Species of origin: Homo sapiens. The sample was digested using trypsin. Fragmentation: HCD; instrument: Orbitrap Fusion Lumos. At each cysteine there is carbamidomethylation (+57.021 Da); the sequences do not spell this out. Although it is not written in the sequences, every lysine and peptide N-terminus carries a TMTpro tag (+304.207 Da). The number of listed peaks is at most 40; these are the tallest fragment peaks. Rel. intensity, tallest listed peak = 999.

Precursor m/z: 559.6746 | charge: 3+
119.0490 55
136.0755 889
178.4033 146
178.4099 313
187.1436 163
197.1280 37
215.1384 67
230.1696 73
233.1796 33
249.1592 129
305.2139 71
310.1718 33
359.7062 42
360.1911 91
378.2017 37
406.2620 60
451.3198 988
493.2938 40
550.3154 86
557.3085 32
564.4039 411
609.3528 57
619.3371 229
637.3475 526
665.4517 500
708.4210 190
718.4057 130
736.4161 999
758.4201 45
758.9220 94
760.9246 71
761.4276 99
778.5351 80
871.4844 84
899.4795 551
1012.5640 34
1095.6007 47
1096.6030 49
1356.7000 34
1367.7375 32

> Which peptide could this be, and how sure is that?
TSGSVYITLK
Estimated probability: 99%

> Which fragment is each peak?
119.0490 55 unknown
136.0755 889 imm Y
178.4033 146 unknown
178.4099 313 unknown
187.1436 163 internal-IT-CO
197.1280 37 internal-IT-H2O
215.1384 67 internal-IT
230.1696 73 unknown
233.1796 33 unknown
249.1592 129 unknown
305.2139 71 cleaved tag
310.1718 33 unknown
359.7062 42 unknown
360.1911 91 internal-YIT-H2O
378.2017 37 internal-YIT
406.2620 60 b1
451.3198 988 y1
493.2938 40 b2
550.3154 86 b3
557.3085 32 unknown
564.4039 411 y2
609.3528 57 a4
619.3371 229 b4-H2O
637.3475 526 b4
665.4517 500 y3
708.4210 190 a5
718.4057 130 b5-H2O
736.4161 999 b5
758.4201 45 unknown
758.9220 94 unknown
760.9246 71 unknown
761.4276 99 unknown
778.5351 80 y4
871.4844 84 a6
899.4795 551 b6
1012.5640 34 b7
1095.6007 47 b8-H2O
1096.6030 49 b8-H2O M+1
1356.7000 34 unknown
1367.7375 32 unknown

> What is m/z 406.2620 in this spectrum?
The peak at m/z 406.2620 is the ion b1, which here means the first residue (T), charge 1+.

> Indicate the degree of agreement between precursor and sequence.
The mass error is +0.8 ppm, as the calculated m/z is 559.6741.

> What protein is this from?
Signal recognition particle 14 kDa protein (SRP14, P37108), residues 22 to 31.

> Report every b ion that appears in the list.
b1, b2, b3, b4, b5, b6 and b7.